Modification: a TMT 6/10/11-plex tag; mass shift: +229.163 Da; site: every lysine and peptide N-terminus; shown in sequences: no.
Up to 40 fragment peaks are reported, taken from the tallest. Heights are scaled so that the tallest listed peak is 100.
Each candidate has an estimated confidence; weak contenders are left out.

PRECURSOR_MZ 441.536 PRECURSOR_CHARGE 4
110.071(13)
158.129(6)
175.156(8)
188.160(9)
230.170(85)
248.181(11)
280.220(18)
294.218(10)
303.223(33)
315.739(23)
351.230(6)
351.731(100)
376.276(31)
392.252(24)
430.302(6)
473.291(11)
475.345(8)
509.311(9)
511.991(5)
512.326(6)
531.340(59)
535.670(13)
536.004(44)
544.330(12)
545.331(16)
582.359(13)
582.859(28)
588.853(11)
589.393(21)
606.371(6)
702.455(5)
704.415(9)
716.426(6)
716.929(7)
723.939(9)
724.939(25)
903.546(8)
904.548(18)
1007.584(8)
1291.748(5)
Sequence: KN[Deamidated]KDNVK (99%)
PTMs: deamidation on N2 | Molecular formula: C67[13C]16H143N15[15N]4O21 | Theoretical neutral mass: 1762.1124 Da | Intensity explained: 49% | Backbone bonds with an ion: 6 of 6 | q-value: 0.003 | From protein: Large ribosomal subunit protein eL38 (RPL38, P63173) | Taxon: Homo sapiens | Order taken from the database: none
Fragment matches:
110.071(13) "unknown"
158.129(6) "unknown"
175.156(8) "unknown"
188.160(9) "unknown"
230.170(85) "cleaved tag"
248.181(11) "unknown"
280.220(18) "unknown"
294.218(10) "b1++"
303.223(33) "unknown"
315.739(23) "unknown"
351.230(6) "unknown"
351.731(100) "b2++"
376.276(31) "y1"
392.252(24) "b4+++"
430.302(6) "unknown"
473.291(11) "unknown"
475.345(8) "y2"
509.311(9) "unknown"
511.991(5) "unknown"
512.326(6) "unknown"
531.340(59) "y5++"
535.670(13) "unknown"
536.004(44) "unknown"
544.330(12) "unknown"
545.331(16) "unknown"
582.359(13) "unknown"
582.859(28) "unknown"
588.853(11) "y6++"
589.393(21) "y3"
606.371(6) "unknown"
702.455(5) "b2"
704.415(9) "y4"
716.426(6) "unknown"
716.929(7) "unknown"
723.939(9) "unknown"
724.939(25) "unknown"
903.546(8) "unknown"
904.548(18) "unknown"
1007.584(8) "unknown"
1291.748(5) "unknown"

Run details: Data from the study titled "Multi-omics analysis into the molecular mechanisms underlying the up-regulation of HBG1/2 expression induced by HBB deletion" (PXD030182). The sample comes from Homo sapiens. The sample: strain: HUDEP2; material: cells; mixed conditions: wild type and HBB knockout. Digestion enzyme: trypsin. For these measurements the instrument was LTQ Orbitrap and fragmentation was done by HCD.